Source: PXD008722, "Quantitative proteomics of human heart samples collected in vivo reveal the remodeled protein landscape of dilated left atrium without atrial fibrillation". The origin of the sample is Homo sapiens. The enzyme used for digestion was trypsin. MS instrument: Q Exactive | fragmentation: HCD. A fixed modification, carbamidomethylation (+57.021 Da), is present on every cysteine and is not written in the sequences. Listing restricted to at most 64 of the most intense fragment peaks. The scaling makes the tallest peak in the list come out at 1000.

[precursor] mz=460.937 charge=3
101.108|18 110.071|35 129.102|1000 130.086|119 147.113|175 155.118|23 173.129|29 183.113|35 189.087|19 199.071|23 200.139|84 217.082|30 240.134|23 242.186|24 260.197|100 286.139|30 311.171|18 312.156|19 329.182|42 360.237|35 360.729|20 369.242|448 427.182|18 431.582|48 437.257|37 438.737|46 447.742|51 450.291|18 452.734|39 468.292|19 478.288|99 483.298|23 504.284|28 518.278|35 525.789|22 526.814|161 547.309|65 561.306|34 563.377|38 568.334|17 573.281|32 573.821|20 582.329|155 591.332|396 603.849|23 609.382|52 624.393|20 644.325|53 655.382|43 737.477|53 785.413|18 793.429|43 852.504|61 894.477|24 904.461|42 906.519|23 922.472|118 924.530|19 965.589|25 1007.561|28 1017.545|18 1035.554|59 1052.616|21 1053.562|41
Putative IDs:
#1 AKESLDLRAHLK (near certain)
Formula: C60H105N19O18
Matched intensity: 75%
Cleavages seen: 10 of 11
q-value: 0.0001
Protein's organism: Homo sapiens
Neutral mass: 1379.789 Da
Fragment annotation: 147.11 is y1 | 260.20 is y2 | 468.29 is y4 | 624.39 is y5 | 737.48 is y6 | 369.24 is y6^2 | 852.50 is y7 | 965.59 is y8 | 483.30 is y8^2 | 1052.62 is y9 | 526.81 is y9^2 | 591.33 is y10^2 | 655.38 is y11^2 | 437.26 is y11^3 | 200.14 is b2 | 329.18 is b3 | 644.33 is b6 | 561.31 is b10^2 | 129.10 is y1-18 | 130.09 is y1-17 | 242.19 is y2-18 | 360.73 is y6-17^2 | 582.33 is y10-18^2 | 183.11 is b2-17 | 311.17 is b3-18 | 312.16 is b3-17 | 189.09 is int ES-28 | 199.07 is int ES-18 | 217.08 is int ES | 478.29 is int LRAH | 101.11 is imm K | 110.07 is imm H